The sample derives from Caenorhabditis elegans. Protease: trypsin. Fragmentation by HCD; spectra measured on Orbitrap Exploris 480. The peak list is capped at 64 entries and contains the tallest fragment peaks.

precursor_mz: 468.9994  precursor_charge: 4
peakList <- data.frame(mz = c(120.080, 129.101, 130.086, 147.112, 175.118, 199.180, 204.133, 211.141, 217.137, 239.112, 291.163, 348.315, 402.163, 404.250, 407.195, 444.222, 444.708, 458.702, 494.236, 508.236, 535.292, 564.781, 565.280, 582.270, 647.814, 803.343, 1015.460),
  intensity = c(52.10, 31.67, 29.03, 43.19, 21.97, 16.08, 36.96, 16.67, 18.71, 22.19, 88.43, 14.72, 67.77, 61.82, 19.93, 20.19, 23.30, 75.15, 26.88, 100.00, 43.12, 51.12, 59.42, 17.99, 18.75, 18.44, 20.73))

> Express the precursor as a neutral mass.
1871.968 Da = 4 × (m/z − 1.00728).

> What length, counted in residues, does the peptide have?
Residue count: 16.

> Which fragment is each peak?
| m/z | ion |
|---|---|
| 147.112 | y1 |
| 204.133 | y2 |
| 291.163 | y3 |
| 404.250 | y4 |
| 535.292 | y5 |
| 402.163 | b6++ |
| 458.702 | b7++ |
| 1015.460 | b8 |
| 508.236 | b8++ |
| 564.781 | b9++ |
| 129.101 | y1-H2O |
| 130.086 | y1-NH3 |
| 211.141 | int. LP |
| 120.080 | imm(F) |
| 565.280 | b9++ iso1 |

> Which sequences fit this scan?
DHHFEHLVLPLMLSGK
Est. probability: 99%
Other candidates: none found

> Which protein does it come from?
Exonuclease mut-7 (mut-7, P34607), residues 178 to 193.